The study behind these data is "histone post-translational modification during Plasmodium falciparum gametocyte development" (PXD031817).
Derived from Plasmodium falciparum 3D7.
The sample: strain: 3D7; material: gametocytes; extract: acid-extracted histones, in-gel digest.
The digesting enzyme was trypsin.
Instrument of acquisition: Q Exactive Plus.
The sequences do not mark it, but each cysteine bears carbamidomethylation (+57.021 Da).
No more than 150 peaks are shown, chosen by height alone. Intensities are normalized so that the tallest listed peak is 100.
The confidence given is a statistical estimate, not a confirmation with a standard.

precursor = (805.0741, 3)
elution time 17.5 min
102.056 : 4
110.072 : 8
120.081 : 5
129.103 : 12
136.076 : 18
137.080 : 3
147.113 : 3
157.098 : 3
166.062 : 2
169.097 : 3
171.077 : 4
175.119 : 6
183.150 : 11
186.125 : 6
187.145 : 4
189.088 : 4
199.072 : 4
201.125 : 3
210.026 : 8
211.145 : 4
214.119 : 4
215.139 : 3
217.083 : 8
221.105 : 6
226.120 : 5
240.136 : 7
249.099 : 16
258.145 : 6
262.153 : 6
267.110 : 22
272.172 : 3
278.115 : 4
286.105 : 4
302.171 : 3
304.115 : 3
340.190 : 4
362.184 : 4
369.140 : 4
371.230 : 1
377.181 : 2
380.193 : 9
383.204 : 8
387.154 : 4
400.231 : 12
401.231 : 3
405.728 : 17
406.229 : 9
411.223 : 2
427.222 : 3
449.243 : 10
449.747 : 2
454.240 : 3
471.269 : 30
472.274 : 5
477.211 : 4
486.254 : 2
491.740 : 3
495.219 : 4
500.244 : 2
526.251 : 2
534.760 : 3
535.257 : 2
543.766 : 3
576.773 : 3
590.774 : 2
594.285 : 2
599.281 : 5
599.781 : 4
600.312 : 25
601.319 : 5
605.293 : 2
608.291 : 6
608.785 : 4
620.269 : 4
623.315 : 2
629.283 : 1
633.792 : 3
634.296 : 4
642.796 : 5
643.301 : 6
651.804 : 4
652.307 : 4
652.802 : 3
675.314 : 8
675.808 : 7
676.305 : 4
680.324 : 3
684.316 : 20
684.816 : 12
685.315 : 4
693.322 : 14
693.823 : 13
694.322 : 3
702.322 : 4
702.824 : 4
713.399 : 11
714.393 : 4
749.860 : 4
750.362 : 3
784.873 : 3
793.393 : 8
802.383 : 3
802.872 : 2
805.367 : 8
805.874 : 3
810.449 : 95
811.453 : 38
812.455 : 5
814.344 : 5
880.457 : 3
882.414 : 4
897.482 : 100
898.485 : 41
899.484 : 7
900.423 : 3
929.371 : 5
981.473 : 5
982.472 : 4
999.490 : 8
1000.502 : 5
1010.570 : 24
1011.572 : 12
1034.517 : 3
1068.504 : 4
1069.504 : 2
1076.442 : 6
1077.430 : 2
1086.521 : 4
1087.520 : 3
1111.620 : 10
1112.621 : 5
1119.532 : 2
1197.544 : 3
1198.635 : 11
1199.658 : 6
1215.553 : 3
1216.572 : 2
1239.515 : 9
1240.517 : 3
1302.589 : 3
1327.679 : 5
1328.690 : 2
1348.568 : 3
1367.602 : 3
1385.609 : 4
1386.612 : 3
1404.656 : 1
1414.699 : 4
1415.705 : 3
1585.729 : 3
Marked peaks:
102.06  a1
110.07  immonium H
136.08  immonium Y
137.08  immonium Y 13C
169.10  int AP
171.08  int ST-H2O
175.12  y1
183.15  int PI-CO
186.13  int NV-CO
187.15  int TI-CO
189.09  int ST
199.07  int SE-H2O
201.13  int IS
211.15  int PI
214.12  int NV
215.14  int TI
217.08  int SE
226.12  int PQ
249.10  b2-H2O
267.11  b2
278.12  int YN
286.11  int SES-H2O
302.17  int STI
304.12  int SES
340.19  int PIE
362.18  b3-H2O
377.18  int YNV
380.19  b3
383.20  y3-NH3
400.23  y3
401.23  y3 13C
405.73  y7 2+
406.23  y7 2+ 13C
411.22  int PIEA
427.22  int SPIE
449.24  y8 2+
449.75  y8 2+ 13C
454.24  y4-NH3
471.27  y4
472.27  y4 13C
477.21  b4-H2O
491.74  b8-NH3 2+
495.22  b4
500.24  b8 2+
534.76  b9-H2O 2+
535.26  b9-H2O 2+ 13C
543.77  b9 2+
599.28  b10-H2O 2+
599.78  b10-H2O 2+ 13C
600.31  y5
601.32  y5 13C
608.29  b10 2+
623.32  b5
642.80  b11-H2O 2+
643.30  b11-NH3 2+
651.80  b11 2+
652.31  b11 2+ 13C
693.32  b12-H2O 2+
693.82  b12-H2O 2+ 13C
694.32  b12-H2O 2+ 13C2
702.32  b12 2+
702.82  b12 2+ 13C
713.40  y6
749.86  b13-H2O 2+
750.36  b13-H2O 2+ 13C
793.39  b14-H2O 2+
802.38  b14 2+
810.45  y7
811.45  y7 13C
812.46  y7 13C2
880.46  y8-NH3
882.41  b7-H2O
897.48  y8
898.49  y8 13C
899.48  y8 13C2
900.42  b7
981.47  b8-H2O
982.47  b8-H2O 13C
999.49  b8
1000.50  b8 13C
1010.57  y9
1011.57  y9 13C
1068.50  b9-H2O
1069.50  b9-H2O 13C
1086.52  b9
1087.52  b9 13C
1111.62  y10
1112.62  y10 13C
1197.54  b10-H2O
1198.64  y11
1215.55  b10
1302.59  b11
1327.68  y12
1328.69  y12 13C
1414.70  y13
1415.71  y13 13C
1585.73  b14-H2O
Rank 1: EHLDKYNVSESTISPIEAPQR (0.99)
Elemental formula: C104H165N29O37; Calculated mass: 2412.1921 Da; Precursor mass error: +3.5 ppm; Explained intensity: 78%; Cleavages seen: 17 of 20; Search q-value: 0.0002; Taxon: Plasmodium falciparum; Observed mass: 2412.200 Da; Order taken from the database: E1-H2, Y6-N7, P19-Q20